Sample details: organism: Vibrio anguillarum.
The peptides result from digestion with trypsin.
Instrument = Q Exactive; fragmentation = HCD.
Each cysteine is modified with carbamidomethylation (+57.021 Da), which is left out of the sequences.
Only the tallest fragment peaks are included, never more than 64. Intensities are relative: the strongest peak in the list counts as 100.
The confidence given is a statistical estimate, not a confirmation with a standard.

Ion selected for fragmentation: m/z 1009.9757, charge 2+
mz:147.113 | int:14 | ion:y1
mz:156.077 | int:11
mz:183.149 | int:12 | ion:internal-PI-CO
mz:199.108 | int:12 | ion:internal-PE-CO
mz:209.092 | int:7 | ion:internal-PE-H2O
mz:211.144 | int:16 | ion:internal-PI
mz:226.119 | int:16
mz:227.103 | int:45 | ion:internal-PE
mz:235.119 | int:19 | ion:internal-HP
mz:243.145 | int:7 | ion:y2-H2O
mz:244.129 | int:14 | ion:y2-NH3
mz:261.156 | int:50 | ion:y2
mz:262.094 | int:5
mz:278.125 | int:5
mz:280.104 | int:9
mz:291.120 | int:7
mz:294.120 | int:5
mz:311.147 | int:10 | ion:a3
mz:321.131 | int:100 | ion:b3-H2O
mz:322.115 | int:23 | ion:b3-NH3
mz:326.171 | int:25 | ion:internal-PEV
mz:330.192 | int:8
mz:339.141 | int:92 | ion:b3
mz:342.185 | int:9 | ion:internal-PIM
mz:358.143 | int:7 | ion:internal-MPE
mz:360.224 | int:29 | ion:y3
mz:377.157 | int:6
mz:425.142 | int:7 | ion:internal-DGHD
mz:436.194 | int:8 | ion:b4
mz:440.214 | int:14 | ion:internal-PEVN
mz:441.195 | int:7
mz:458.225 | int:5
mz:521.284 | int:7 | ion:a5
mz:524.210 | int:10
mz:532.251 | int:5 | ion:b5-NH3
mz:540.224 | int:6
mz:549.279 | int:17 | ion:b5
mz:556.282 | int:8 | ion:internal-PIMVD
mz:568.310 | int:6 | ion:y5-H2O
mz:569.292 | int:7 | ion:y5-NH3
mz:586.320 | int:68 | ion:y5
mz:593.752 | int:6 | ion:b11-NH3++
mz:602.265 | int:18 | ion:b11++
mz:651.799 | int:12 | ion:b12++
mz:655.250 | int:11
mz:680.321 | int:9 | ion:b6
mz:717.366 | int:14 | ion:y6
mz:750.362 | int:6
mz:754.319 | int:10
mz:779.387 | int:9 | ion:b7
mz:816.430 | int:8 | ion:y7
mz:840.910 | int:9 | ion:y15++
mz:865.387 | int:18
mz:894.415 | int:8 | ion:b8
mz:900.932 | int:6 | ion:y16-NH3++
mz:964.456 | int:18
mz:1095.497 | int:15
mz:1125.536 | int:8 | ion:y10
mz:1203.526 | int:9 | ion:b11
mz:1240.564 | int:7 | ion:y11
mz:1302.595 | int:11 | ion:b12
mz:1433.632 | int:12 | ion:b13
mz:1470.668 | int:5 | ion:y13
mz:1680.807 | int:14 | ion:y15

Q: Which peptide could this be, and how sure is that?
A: SNHPIMVDGHDVMPEVNK, probability 99%

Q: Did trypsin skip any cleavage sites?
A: No.

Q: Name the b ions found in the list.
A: b3, b4, b5, b6, b7, b8, b11, b12 and b13.

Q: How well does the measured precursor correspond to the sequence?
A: Referenced to the computed m/z of 1009.9748, the error is +0.9 ppm.